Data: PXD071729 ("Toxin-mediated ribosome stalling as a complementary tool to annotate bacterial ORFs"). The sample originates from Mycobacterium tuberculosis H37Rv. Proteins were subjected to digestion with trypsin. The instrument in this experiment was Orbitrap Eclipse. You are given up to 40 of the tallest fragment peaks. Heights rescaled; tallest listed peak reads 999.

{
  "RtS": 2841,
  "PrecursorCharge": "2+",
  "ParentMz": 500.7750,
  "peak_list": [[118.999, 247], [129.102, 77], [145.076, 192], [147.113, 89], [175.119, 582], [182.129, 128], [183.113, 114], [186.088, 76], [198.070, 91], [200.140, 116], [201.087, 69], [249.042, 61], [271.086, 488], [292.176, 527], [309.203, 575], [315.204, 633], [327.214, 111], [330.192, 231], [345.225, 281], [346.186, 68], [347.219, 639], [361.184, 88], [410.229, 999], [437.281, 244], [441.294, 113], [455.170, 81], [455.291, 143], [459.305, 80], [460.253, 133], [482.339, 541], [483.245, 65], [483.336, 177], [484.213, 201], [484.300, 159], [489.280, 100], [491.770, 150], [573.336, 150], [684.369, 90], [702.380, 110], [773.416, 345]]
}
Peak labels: 175.119 is y1, 361.184 is y3, 460.253 is y4, 573.336 is y5, 702.380 is y6, 773.416 is y7, 684.369 is y6-H2O, 200.140 is a2, 491.770 is precursor-H2O²⁺
Interpretation: QVAELVADR - 99%
Modifications: none
Elemental formula: C42H73N13O15
Monoisotopic mass: 999.5349 Da
Explained intensity: 19%
Cleavages seen: 6 of 8
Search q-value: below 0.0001
From protein: Probable DNA polymerase III subunit delta (holA, P71730)
Position in protein: 312-320
Species: Mycobacterium tuberculosis
Precursor neutral mass: 999.535 Da
Stretches of unproven order: Q1-V2, A7-D8